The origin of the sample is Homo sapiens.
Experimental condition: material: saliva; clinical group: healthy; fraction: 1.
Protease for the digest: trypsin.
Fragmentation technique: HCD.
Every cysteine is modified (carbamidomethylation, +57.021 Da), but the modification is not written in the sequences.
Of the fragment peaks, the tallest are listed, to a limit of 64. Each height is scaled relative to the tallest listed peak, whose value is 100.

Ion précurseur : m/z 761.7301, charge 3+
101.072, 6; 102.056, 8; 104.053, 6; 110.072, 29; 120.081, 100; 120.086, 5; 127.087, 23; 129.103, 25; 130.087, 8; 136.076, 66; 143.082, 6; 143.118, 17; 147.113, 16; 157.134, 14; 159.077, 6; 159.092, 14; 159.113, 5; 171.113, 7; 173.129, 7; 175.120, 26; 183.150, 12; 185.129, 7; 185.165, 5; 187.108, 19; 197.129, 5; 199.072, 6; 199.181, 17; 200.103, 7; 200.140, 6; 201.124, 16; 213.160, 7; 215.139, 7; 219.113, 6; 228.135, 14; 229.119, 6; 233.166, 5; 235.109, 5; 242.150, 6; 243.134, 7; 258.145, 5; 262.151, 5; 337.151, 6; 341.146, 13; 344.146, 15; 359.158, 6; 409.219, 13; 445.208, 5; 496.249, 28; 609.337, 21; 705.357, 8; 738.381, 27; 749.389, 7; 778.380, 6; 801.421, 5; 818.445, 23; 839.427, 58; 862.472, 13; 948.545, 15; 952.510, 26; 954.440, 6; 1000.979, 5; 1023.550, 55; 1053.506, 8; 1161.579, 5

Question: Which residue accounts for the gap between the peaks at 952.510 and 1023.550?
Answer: A difference of 71.040 is observed; it matches alanine (A), residue mass 71.037.

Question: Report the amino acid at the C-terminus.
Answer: R = arginine.

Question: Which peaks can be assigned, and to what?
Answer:
175.120,y1+ +R
262.151,y2+ +S
409.219,y3+ +F
496.249,y4+ +S
609.337,y5+ +L
738.381,y6+ +E
839.427,y7+ +T
952.510,y8+ +I
1023.550,y9+ +A
705.357,b6+
818.445,b7+ +I
1161.579,b10+ +LDD
341.146,b3-NH3+
801.421,b7-NH3+
143.118,internal VA-CO
157.134,internal AI-CO
171.113,internal VA
173.129,internal SL-CO
185.129,internal AI
197.129,internal IT-H2O
201.124,internal SL
215.139,internal IT
229.119,internal LD
235.109,internal FS
243.134,internal EL
344.146,internal LDD
102.056,imm E
120.081,imm F

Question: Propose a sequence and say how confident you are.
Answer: (carb)-AKDFSLILDDVAITELSFSR (90%)

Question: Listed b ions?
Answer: b6, b7 and b10.

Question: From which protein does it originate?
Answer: Prohibitin-2 (PHB2, Q99623), residues 172 to 191.

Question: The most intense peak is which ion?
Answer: The ion imm F gives the peak at m/z 120.081; it corresponds to the immonium ion of phenylalanine.

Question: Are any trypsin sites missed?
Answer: Yes, 1: after K2.